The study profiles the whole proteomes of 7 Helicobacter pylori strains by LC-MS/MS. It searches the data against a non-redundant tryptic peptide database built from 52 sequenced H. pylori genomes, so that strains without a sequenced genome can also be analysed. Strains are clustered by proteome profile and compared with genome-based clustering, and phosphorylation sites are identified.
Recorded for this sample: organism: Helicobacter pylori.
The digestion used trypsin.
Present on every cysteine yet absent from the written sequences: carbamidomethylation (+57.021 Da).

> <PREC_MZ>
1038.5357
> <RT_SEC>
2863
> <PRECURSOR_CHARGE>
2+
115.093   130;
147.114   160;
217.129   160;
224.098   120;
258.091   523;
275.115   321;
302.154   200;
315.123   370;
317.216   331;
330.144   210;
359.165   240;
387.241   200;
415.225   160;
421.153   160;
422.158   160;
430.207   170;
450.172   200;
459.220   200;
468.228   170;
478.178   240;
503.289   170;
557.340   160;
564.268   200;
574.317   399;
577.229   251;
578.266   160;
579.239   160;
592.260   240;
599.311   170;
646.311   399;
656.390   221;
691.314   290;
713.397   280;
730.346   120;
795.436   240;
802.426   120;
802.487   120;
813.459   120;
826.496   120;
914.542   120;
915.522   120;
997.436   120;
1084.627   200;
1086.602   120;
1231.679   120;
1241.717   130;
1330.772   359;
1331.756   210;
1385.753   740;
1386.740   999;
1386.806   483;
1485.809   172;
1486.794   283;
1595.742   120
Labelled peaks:
y1 147.114
y3 317.216
y5 503.289
y6 574.317
y8 802.426
y9 915.522
y14 1386.740
y15 1485.809
y4-17 415.225
internal-PCY 421.153
Candidate peptides: {"LGPCYVGPFGLLQ(+0.98)VAADGIK": 0.70}